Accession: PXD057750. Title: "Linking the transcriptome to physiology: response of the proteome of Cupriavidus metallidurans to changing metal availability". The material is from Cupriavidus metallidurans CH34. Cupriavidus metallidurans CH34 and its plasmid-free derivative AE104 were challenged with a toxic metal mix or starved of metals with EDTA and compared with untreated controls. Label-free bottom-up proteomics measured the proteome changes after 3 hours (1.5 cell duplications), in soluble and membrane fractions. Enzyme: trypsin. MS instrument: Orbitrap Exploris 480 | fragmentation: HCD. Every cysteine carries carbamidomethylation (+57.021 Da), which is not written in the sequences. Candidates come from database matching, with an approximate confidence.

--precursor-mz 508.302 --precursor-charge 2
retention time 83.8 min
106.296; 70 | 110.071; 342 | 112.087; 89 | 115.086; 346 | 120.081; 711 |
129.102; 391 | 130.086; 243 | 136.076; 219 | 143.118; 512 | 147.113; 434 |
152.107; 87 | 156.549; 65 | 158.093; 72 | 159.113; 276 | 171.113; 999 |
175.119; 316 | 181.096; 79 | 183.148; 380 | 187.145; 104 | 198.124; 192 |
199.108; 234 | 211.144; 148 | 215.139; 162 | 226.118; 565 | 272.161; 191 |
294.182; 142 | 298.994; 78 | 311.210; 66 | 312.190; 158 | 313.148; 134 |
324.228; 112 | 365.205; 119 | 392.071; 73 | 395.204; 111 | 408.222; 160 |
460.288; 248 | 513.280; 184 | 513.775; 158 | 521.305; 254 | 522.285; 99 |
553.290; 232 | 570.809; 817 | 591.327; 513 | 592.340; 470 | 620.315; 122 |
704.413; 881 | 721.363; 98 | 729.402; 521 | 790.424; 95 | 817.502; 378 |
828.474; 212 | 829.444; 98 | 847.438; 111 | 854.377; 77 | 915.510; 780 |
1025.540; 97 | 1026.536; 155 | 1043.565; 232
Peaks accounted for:
175.12,y1+ +R
460.29,y4+ +LTA
591.33,y5+ +M
704.41,y6+ +L
817.50,y7+ +I
199.11,b2+ +TP
312.19,b3+ +I
158.09,y1-NH3+
181.10,b2-H2O+
294.18,b3-H2O+
171.11,a2+
324.23,PIL internal
112.09,immonium R-NH3
Top candidate: TPILMLTAR (confidence 99%)
Modified residues: none
Elemental formula: C45H82N12O12S
Calculated mass: 1014.5896 Da
Share of listed intensity explained: 28%
Cleavages seen: 5 of 8
Source protein: Transcriptional regulator two components regulatory system (Rmet_5331, Q1LCD6)
Position in protein: 72-80
Protein's organism: Cupriavidus metallidurans
Precursor neutral mass: 1014.589 Da
Order not fixed by the main ion series: T1-P2, L6-A8